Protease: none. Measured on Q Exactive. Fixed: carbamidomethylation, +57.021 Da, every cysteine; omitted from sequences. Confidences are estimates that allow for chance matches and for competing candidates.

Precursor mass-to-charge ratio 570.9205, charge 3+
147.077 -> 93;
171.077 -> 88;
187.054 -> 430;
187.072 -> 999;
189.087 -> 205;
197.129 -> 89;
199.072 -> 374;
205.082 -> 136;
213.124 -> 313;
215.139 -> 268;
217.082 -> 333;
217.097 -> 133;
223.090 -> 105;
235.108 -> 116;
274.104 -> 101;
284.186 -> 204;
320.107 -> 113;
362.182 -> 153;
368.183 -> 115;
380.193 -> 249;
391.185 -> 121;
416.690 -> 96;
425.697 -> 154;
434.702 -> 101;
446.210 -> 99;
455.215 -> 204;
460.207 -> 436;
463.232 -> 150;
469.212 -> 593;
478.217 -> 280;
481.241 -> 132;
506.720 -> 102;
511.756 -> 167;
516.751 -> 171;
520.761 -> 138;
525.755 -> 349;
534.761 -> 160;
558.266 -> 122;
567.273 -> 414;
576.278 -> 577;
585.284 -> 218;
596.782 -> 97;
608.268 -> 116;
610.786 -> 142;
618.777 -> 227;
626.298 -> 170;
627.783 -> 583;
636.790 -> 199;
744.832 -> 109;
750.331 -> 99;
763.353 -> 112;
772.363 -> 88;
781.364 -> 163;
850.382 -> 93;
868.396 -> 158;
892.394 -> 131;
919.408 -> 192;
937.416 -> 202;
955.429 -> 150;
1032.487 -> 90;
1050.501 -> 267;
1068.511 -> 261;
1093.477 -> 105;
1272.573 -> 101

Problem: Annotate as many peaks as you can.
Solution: 380.193 is b3 +ELH, 481.241 is b4 +T, 781.364 is b6 +YH, 391.185 is b6^2, 868.396 is b7 +S, 434.702 is b7^2, 955.429 is b8 +S, 478.217 is b8^2, 1068.511 is b9 +L, 534.761 is b9^2, 585.284 is b10^2 +T, 217.082 is y2-H2O, 362.182 is b3-H2O, 463.232 is b4-H2O, 626.298 is b5-H2O, 763.353 is b6-H2O, 850.382 is b7-H2O, 425.697 is b7-H2O^2, 937.416 is b8-H2O, 469.212 is b8-H2O^2, 1050.501 is b9-H2O, 525.755 is b9-H2O^2, 576.278 is b10-H2O^2, 215.139 is a2, 217.097 is internal FS-H2O, 235.108 is internal FS

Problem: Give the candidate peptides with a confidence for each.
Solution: ELHTYHSSLTCFSE
How sure: high

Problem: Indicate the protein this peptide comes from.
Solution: C-type lectin domain family 6 member A (Clec6a, Q9JKF4, Mus musculus), residues 54 to 67.

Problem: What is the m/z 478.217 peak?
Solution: m/z 478.217 = b8^2; the first 8 residues (ELHTYHSS), charge 2+.

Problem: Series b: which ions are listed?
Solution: b3, b4, b6, b7, b8, b9 and b10.

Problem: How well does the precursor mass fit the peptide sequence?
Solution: The calculated m/z equals 570.9191; accordingly, the error equals +2.4 ppm.